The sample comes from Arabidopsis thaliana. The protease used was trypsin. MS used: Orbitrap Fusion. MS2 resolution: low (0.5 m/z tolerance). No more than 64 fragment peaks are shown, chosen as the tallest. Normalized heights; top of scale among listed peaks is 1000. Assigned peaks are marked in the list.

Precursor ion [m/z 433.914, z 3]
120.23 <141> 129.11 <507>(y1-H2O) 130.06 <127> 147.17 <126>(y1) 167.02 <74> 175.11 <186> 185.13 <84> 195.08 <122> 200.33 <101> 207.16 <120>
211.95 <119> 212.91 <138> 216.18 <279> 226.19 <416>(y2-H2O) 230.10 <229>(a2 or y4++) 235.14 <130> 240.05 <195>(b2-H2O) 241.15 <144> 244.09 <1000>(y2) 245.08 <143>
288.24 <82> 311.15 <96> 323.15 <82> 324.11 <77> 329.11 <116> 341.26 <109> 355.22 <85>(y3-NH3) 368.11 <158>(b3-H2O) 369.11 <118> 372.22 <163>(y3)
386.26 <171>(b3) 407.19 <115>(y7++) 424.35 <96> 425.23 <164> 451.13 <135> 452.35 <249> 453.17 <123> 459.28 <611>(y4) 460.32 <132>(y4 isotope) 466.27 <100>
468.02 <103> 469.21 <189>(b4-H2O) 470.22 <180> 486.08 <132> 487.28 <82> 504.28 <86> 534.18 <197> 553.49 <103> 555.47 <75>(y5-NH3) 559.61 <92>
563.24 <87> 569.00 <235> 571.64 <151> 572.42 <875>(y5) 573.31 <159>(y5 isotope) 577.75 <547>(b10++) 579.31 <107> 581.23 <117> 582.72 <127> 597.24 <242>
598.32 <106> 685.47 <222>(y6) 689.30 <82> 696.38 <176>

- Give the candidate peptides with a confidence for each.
  QEQTQILSKPK
Assignment confidence: very strong
Close rivals: none

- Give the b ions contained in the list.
  b3 and b10.